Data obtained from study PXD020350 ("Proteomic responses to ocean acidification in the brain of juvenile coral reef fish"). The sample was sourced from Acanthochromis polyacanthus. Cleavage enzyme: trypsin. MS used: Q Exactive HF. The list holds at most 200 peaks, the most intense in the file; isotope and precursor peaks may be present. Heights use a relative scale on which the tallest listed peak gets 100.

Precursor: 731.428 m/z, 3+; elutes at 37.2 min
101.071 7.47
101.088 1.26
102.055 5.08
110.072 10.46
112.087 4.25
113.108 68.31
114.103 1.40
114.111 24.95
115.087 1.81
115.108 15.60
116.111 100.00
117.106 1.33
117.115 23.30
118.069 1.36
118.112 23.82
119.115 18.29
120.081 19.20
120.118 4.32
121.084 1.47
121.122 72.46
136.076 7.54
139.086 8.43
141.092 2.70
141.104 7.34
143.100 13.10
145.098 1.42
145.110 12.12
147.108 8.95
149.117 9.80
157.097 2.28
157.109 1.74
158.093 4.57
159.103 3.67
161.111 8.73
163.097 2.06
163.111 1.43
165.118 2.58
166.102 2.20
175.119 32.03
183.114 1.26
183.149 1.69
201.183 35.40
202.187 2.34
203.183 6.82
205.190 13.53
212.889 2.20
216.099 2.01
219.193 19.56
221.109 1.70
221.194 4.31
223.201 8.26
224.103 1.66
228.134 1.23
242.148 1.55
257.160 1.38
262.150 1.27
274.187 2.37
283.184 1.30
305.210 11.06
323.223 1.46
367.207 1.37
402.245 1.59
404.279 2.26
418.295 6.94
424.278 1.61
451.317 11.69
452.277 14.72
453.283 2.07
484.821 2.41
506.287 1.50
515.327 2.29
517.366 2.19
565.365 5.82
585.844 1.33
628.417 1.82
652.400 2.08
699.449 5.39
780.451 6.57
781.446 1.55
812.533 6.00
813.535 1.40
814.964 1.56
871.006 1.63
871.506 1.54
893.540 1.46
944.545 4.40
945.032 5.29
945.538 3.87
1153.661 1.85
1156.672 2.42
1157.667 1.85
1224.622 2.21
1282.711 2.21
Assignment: [iTRAQ8plex]-FLSQIESDRLALLQVR (prob. 99%)
PTMs: an iTRAQ 8-plex tag on the N-terminus
Elemental formula: C91[13C]7H166N27[15N]O28
Explained intensity: 63%
Cleavages seen: 14 of 15
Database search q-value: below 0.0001
Stretches of unproven order: S7-D8
What each peak is:
101.071 → immonium Q
102.055 → immonium E
112.087 → immonium R-NH3
113.108 → reporter ion
114.103 → reporter ion
114.111 → reporter ion
115.108 → reporter ion
116.111 → reporter ion
117.106 → reporter ion
117.115 → reporter ion
118.112 → reporter ion
119.115 → reporter ion
120.118 → reporter ion
121.122 → reporter ion
157.109 → y1-H2O
158.093 → y1-NH3
175.119 → y1
257.160 → y2-NH3
274.187 → y2
305.210 → tag ion
402.245 → y3
424.278 → a1
452.277 → b1
453.283 → b1 13C
484.821 → y8++
515.327 → y4
565.365 → b2
585.844 → y10++
628.417 → y5
652.400 → b3
699.449 → y6
780.451 → b4
812.533 → y7
813.535 → y7 13C
871.006 → y15++
871.506 → y15++ 13C
893.540 → b5
1153.661 → y10-NH3
1224.622 → b8
1282.711 → y11-NH3